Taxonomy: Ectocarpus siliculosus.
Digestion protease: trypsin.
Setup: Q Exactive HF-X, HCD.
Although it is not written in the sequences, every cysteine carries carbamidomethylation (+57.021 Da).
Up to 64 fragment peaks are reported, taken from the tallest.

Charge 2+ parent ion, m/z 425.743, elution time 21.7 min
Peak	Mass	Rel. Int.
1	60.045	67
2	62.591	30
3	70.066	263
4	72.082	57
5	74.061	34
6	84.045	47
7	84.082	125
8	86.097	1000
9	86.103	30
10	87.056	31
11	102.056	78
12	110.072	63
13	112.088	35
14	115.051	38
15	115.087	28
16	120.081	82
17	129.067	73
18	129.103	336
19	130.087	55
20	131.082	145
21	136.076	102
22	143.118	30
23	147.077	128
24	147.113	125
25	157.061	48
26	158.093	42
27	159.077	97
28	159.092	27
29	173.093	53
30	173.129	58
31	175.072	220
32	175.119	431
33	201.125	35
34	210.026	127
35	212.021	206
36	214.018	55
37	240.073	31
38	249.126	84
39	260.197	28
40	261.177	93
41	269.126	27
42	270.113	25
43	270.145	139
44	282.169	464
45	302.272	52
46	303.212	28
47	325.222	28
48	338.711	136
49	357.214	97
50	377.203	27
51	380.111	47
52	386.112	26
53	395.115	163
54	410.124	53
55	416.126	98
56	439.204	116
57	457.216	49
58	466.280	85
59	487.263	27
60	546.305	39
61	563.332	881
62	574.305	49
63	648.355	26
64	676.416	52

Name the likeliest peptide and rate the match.
- SSLPYKR	98%

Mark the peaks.
a1 at 60.045; P immonium at 70.066; K-NH3 immonium at 84.082; L/I immonium at 86.097; R-NH3 immonium at 112.088; Y immonium at 136.076; a2 at 147.077; b2-H2O at 157.061; y1-NH3 at 158.093; int. SL-CO at 173.129; b2 at 175.072; y1 at 175.119; int. SL at 201.125; b3-H2O at 270.145; y4++ at 282.169; y2 at 303.212; y5++ at 338.711; y3 at 466.280; y4-NH3 at 546.305; y4 at 563.332; y5 at 676.416

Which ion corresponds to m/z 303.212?
m/z 303.212, ion y2, the last 2 residues (KR), charge 1+.